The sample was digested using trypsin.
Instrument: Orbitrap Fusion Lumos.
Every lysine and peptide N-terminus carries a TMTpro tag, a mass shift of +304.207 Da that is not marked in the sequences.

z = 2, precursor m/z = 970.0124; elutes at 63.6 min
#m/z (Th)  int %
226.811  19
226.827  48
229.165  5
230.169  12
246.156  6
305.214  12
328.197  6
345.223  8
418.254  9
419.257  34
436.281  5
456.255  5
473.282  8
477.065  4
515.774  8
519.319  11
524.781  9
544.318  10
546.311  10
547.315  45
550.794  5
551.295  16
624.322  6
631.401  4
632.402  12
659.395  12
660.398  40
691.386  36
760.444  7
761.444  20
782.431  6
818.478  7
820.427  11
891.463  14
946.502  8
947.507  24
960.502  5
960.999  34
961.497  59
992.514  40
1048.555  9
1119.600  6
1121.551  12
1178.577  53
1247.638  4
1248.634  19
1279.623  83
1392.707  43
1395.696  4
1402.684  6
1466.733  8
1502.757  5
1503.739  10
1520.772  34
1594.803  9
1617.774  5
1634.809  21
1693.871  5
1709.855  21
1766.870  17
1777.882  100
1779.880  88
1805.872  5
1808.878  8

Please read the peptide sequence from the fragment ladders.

A precursor at m/z 970.0124 with charge 2+ means a neutral mass of 1938.010 Da.

The y ladder begins at 19.018 (water plus a proton) and is read from the C-terminus:
y2 246.156: +227.138 = possibly A + R, or L/I + N, or Q + V
y3 345.223: +99.067 = V
y4 473.282: +128.059 = Q
y5 544.318: +71.036 = A
y6 691.386: +147.068 = F
y7 820.427: +129.041 = E
y8 891.463: +71.036 = A
y9 992.514: +101.051 = T
y10 1121.551: +129.037 = E
y11 1178.577: +57.026 = G
y12 1279.623: +101.046 = T
y13 1392.707: +113.084 = L/I
y14 1520.772: +128.065 = Q
What is left from the last y ion to MH+: 418.25 = N with the terminal +304.21

b ladder, read from the N-terminal end, beginning with a proton (1.007):
b1 419.257: +418.250 = N with the terminal +304.21
b2 547.315: +128.058 = Q
b3 660.398: +113.083 = L/I
b4 761.444: +101.046 = T
b 947.507: +186.063 = possibly W, or A + D, or E + G
b 1048.555: +101.048 = T
b 1119.600: +71.045 = A
b 1248.634: +129.034 = E
b 1395.696: +147.062 = F
b 1466.733: +71.037 = A
b 1594.803: +128.070 = Q
b 1693.871: +99.068 = V
From the last b ion up to MH+ less water: 227.14 = possibly A + R, or L/I + N, or Q + V

Sequence with mass gaps: NQLTGETAEFAQV[227.138]. L is written for L/I.

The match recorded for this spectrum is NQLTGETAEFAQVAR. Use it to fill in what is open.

- AR: calculated 227.138, observed 227.138
Total: 1938.013 Da calculated, 1938.010 Da from the precursor.

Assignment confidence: 0.99
Peak labels:
1279.62: y12
961.50: p-NH3^2
1178.58: y11
547.32: b2
1392.71: y13
660.40: b3
992.51: y9
691.39: y6
961.00: p-H2O^2
419.26: b1
1520.77: y14
947.51: b6
761.44: b4
1248.63: b9
891.46: y8
305.21: whole tag
632.40: a3
1121.55: y10
519.32: a2
820.43: y7
1503.74: y14-NH3
544.32: y5
1594.80: b12
1048.56: b7
345.22: y3
473.28: y4
1466.73: b11
1119.60: b8
328.20: y3-NH3
246.16: y2
1693.87: b13
456.26: y4-NH3
1502.76: y14-H2O
1395.70: b10